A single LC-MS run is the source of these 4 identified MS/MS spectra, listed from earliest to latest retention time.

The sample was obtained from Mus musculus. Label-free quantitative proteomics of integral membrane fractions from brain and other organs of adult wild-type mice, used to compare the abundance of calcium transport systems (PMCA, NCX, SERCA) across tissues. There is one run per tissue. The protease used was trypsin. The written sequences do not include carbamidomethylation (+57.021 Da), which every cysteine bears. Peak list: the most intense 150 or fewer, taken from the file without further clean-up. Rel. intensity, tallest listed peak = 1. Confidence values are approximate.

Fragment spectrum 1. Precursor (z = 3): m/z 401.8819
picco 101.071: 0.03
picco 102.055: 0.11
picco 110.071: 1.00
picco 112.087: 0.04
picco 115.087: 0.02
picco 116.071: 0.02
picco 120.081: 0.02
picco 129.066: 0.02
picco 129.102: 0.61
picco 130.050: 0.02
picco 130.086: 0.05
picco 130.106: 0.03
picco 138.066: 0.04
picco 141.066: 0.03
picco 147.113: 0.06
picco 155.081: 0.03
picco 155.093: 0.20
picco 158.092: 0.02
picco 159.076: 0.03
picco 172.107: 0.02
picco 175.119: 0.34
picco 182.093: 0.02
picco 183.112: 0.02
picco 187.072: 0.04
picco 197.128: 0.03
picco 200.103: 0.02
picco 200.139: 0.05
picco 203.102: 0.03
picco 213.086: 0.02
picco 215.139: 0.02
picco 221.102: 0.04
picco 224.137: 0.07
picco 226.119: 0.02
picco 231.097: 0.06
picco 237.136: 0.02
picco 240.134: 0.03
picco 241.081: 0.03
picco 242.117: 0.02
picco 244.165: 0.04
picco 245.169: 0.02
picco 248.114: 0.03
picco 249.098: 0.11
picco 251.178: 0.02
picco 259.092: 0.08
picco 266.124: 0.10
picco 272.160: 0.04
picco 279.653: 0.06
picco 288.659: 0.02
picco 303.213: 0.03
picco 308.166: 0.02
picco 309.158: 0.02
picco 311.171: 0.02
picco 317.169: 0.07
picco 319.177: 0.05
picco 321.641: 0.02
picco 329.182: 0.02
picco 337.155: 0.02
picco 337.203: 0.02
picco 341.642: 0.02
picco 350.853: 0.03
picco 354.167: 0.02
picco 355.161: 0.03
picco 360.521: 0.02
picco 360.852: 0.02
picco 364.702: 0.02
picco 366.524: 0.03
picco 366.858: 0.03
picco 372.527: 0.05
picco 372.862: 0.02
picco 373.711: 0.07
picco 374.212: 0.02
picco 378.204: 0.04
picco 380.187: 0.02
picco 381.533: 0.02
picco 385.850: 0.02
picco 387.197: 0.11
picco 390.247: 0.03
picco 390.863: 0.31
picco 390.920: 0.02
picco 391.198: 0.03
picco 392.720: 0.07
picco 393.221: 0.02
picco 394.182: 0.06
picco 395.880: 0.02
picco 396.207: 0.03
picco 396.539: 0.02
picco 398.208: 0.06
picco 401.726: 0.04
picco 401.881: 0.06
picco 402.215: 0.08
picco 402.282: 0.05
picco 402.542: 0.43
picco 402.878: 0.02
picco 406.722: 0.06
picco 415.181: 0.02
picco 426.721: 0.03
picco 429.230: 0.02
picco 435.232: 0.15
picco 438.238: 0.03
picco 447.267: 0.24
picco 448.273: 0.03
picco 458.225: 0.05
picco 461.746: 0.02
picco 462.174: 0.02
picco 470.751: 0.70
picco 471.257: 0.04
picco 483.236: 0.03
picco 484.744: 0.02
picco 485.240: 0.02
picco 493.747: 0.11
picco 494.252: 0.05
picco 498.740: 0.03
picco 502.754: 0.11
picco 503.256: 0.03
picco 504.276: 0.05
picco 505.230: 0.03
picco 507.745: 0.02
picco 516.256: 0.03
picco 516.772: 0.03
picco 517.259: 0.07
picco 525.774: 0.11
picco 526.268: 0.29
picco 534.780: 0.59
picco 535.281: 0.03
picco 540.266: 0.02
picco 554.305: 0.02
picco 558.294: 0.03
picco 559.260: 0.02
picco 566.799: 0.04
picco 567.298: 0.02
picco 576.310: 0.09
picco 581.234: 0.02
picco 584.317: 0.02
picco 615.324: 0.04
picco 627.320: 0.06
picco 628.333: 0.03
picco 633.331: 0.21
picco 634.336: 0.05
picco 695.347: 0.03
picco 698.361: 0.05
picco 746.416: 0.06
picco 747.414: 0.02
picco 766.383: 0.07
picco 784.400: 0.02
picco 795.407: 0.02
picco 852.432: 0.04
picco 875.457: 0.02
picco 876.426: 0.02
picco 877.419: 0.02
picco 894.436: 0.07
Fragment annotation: 147.113 y1 +K, 303.213 y2 +R, 390.247 y3 +S, 447.267 y4 +G, 224.137 y4 2+, 576.310 y5 +E, 288.659 y5 2+, 633.331 y6 +G, 317.169 y6 2+, 746.416 y7 +L, 373.711 y7 2+, 875.457 y8 +E, 502.754 y9 2+ +E, 566.799 y10 2+ +K, 378.204 y10 3+, 200.139 b2 +AK, 329.182 b3 +E, 458.225 b4 +E, 628.333 b6 +LG, 129.102 y1-H2O, 130.086 y1-NH3, 558.294 y5-H2O, 279.653 y5-H2O 2+, 615.324 y6-H2O, 308.166 y6-H2O 2+, 364.702 y7-H2O 2+, 429.230 y8-H2O 2+, 493.747 y9-H2O 2+, 183.112 b2-NH3, 311.171 b3-H2O, 221.102 b4-NH3 2+, 395.880 parent-H2O 3+, 396.207 parent-NH3 3+, 401.881 parent 3+, 102.055 imm. E, 112.087 imm. R-NH3, 130.106 y1-H2O 13C, 374.212 y7 2+ 13C, 396.539 parent-NH3 3+ 13C, 402.215 parent 3+ 13C, 448.273 y4 13C, 494.252 y9-H2O 2+ 13C, 503.256 y9 2+ 13C, 567.298 y10 2+ 13C, 634.336 y6 13C, 747.414 y7 13C
ID: AKEELGEGSRK
Certainty: confident
Alternative assignments: none
Cleavages seen: 10 of 10
Measured neutral mass: 1202.624 Da

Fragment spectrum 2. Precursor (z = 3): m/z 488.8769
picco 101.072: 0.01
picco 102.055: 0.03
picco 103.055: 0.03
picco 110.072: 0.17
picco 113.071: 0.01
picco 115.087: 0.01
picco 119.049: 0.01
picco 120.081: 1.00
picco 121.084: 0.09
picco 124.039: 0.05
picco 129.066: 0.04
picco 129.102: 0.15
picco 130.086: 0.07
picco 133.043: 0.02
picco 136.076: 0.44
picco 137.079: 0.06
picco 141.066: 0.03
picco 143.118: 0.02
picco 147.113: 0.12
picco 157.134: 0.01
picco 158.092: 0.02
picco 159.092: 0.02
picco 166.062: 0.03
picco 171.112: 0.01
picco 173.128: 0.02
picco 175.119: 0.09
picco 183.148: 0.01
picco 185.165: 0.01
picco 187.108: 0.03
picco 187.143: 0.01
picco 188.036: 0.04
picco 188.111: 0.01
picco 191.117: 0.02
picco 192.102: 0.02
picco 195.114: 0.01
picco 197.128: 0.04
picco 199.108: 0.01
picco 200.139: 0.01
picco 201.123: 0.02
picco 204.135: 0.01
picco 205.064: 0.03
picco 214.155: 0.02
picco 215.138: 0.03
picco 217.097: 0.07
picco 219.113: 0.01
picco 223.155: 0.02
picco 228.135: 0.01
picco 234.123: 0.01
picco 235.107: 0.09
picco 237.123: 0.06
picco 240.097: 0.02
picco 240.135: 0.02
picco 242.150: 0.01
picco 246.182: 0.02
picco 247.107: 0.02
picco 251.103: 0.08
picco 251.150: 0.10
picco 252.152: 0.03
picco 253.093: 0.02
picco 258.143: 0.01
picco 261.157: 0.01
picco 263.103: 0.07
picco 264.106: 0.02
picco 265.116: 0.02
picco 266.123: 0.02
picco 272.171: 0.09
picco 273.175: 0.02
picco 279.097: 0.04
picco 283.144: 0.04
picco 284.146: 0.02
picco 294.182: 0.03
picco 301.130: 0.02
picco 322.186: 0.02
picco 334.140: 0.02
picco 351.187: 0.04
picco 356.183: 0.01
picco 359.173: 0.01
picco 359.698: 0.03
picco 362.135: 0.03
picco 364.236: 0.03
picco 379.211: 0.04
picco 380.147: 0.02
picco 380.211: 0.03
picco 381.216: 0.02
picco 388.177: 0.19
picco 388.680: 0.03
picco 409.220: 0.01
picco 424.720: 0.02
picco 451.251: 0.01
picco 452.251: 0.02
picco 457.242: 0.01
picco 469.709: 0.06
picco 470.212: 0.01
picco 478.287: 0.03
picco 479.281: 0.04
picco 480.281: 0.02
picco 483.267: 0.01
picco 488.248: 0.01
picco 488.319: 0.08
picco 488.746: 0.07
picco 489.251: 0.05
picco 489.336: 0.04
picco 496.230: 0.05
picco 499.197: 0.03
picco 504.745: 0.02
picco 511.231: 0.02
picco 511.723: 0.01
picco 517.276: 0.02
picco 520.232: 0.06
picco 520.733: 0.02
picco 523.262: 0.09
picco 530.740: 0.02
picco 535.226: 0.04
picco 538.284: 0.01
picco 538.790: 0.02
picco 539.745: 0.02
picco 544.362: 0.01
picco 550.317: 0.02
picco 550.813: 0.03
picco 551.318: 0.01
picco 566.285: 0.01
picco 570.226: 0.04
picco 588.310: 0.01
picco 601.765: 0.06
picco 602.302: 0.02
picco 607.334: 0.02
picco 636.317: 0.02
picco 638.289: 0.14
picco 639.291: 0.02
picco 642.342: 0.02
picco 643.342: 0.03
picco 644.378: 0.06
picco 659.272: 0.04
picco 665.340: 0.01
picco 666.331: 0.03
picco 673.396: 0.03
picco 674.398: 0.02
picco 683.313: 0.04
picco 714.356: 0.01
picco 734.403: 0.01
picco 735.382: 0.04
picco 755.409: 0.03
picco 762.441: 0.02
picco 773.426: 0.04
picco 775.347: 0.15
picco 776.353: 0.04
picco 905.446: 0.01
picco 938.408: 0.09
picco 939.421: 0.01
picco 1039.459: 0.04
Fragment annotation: 175.119 y1 +R, 322.186 y2 +F, 409.220 y3 +S, 523.262 y4 +N, 638.289 y5 +D, 775.347 y6 +H, 388.177 y6 2+, 938.408 y7 +Y, 469.709 y7 2+, 1039.459 y8 +T, 520.232 y8 2+, 601.765 y9 2+ +Y, 659.272 y10 2+ +D, 263.103 b2 +FD, 158.092 y1-NH3, 511.231 y8-H2O 2+, 511.723 y8-NH3 2+, 235.107 a2, 237.123 int. YT-CO, 247.107 int. YT-H2O, 251.103 int. DY-CO, 253.093 int. HD, 265.116 int. YT, 279.097 int. DY, 301.130 int. YH, 362.135 int. DYT-H2O, 380.147 int. DYT, 110.072 imm. H, 120.081 imm. F, 136.076 imm. Y, 121.084 imm. F 13C, 137.079 imm. Y 13C, 264.106 b2 13C, 388.680 y6 2+ 13C, 470.212 y7 2+ 13C, 520.733 y8 2+ 13C, 639.291 y5 13C, 776.353 y6 13C
ID: FDYTYHDNSFR
Certainty: confident
Alternative assignments: none
Cleavages seen: 10 of 10
Measured neutral mass: 1463.609 Da

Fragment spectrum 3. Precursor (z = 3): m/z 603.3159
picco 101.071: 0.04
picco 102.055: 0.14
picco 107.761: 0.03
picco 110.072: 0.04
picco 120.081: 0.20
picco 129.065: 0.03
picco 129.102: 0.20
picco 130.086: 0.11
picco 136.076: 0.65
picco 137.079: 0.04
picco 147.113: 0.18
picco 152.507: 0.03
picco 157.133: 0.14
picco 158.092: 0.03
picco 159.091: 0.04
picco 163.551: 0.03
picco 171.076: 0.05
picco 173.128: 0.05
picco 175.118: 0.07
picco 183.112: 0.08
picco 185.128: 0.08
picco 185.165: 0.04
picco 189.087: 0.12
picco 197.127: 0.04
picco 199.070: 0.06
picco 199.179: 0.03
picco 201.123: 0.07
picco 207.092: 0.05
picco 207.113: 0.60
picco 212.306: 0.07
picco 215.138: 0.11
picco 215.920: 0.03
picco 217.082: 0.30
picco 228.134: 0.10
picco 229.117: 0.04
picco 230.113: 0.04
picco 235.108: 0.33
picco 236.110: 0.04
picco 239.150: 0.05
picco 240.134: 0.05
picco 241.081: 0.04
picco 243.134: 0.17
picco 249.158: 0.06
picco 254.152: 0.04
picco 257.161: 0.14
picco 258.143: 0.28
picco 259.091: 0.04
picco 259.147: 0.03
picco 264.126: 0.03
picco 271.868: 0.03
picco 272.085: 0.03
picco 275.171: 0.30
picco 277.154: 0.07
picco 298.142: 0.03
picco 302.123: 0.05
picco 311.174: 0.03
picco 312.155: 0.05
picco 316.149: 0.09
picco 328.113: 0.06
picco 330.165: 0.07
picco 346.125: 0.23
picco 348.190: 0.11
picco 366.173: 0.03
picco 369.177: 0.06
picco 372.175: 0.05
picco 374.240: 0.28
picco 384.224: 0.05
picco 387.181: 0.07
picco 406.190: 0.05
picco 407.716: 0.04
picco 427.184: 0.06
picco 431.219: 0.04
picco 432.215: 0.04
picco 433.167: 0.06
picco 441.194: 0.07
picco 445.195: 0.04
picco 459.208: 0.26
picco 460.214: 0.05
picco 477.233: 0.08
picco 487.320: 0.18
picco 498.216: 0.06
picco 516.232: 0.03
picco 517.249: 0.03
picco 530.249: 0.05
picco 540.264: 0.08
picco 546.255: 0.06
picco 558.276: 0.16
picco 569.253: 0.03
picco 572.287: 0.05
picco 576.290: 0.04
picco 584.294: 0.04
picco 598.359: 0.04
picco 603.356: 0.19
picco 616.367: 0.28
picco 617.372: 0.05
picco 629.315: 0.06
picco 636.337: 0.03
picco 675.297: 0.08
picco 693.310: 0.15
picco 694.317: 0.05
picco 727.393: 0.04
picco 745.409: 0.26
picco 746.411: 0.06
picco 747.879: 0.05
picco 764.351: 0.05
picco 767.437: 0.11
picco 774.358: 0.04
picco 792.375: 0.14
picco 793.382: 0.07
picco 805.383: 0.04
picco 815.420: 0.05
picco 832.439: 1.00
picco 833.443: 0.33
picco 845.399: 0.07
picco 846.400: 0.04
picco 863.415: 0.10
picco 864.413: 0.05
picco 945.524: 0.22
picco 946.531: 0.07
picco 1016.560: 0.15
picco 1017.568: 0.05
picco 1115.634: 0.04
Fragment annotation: 147.113 y1 +K, 275.171 y2 +Q, 374.240 y3 +V, 487.320 y4 +L, 616.367 y5 +E, 745.409 y6 +E, 832.439 y7 +S, 945.524 y8 +I, 1016.560 y9 +A, 1115.634 y10 +V, 235.108 b2 +AY, 348.190 b3 +L, 477.233 b4 +E, 693.310 b6 +SE, 792.375 b7 +V, 863.415 b8 +A, 129.102 y1-H2O, 130.086 y1-NH3, 257.161 y2-H2O, 258.143 y2-NH3, 598.359 y5-H2O, 727.393 y6-H2O, 815.420 y7-NH3, 407.716 y7-H2O 2+, 546.255 b5-H2O, 675.297 b6-H2O, 845.399 b8-H2O, 207.113 a2, 157.133 int. AI-CO, 173.128 int. IS-CO, 183.112 int. IS-H2O, 185.128 int. AI, 189.087 int. ES-CO, 199.070 int. ES-H2O, 201.123 int. IS, 215.138 int. LE-CO, 217.082 int. ES, 228.134 int. VQ, 229.117 int. EV, 241.081 int. EE-H2O, 243.134 int. LE, 249.158 int. YL-CO, 259.091 int. EE, 277.154 int. YL, 298.142 int. SEV-H2O, 312.155 int. LES-H2O, 316.149 int. SEV, 328.113 int. ESE-H2O, 330.165 int. LES, 346.125 int. ESE, 372.175 int. EEL, 445.195 int. ESEV, 459.208 int. LESE, 101.071 imm. Q, 102.055 imm. E, 136.076 imm. Y, 137.079 imm. Y 13C, 236.110 b2 13C, 259.147 y2-NH3 13C, 460.214 int. LESE 13C, 617.372 y5 13C, 694.317 b6 13C, 746.411 y6 13C, 793.382 b7 13C, 833.443 y7 13C, 846.400 b8-H2O 13C, 864.413 b8 13C, 946.531 y8 13C, 1017.568 y9 13C
ID: AYLESEVAISEELVQK
Certainty: confident
Alternative assignments: none
Cleavages seen: 13 of 15
Measured neutral mass: 1806.926 Da

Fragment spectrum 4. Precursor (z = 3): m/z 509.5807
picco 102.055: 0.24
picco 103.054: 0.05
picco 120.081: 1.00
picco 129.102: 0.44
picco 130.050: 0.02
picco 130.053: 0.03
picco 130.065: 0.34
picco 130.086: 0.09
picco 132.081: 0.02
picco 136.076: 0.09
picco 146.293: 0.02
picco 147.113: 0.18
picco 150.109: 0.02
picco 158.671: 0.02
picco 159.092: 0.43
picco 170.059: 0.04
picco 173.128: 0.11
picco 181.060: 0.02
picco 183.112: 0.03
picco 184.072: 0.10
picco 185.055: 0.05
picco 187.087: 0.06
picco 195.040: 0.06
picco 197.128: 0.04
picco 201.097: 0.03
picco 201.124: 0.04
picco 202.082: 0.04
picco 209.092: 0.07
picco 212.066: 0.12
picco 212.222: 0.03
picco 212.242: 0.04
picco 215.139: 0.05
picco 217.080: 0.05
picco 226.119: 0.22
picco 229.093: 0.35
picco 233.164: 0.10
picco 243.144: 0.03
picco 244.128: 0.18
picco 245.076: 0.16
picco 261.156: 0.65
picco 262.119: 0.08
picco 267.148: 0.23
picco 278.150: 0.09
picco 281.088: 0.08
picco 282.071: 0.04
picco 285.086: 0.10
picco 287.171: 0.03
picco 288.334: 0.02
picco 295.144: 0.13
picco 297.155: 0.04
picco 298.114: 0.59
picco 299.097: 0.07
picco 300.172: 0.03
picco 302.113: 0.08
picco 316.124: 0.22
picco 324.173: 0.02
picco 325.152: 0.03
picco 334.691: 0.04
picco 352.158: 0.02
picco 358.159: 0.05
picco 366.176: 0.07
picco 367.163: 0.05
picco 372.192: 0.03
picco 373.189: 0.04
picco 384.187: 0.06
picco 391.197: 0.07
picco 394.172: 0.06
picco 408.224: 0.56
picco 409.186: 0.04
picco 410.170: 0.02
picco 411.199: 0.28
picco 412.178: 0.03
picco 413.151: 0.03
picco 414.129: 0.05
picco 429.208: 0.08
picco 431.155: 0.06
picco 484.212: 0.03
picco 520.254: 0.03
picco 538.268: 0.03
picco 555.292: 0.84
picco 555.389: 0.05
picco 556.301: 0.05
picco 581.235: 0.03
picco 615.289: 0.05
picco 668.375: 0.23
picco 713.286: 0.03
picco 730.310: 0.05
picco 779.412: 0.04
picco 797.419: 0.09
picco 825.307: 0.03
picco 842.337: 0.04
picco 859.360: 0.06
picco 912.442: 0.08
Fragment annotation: 147.113 y1 +K, 261.156 y2 +N, 408.224 y3 +F, 555.292 y4 +F, 278.150 y4 2+, 668.375 y5 +L, 334.691 y5 2+, 797.419 y6 +E, 912.442 y7 +D, 229.093 b2 +NN, 316.124 b3 +S, 429.208 b4 +I, 615.289 b5 +W, 730.310 b6 +D, 859.360 b7 +E, 129.102 y1-H2O, 130.086 y1-NH3, 243.144 y2-H2O, 244.128 y2-NH3, 391.197 y3-NH3, 538.268 y4-NH3, 779.412 y6-H2O, 212.066 b2-NH3, 298.114 b3-H2O, 299.097 b3-NH3, 411.199 b4-H2O, 412.178 b4-NH3, 713.286 b6-NH3, 842.337 b7-NH3, 201.097 a2, 173.128 int. SI-CO, 183.112 int. SI-H2O, 184.072 int. NS-H2O, 201.124 int. SI, 202.082 int. NS, 217.080 int. DE-CO, 245.076 int. DE, 262.119 int. FN, 267.148 int. FF-CO, 295.144 int. FF, 300.172 int. IW, 302.113 int. WD, 358.159 int. DEL, 409.186 int. FFN, 431.155 int. WDE, 102.055 imm. E, 120.081 imm. F, 159.092 imm. W
ID: NNSIWDELFFNK
Certainty: confident
Alternative assignments: none
Cleavages seen: 10 of 11
Measured neutral mass: 1525.720 Da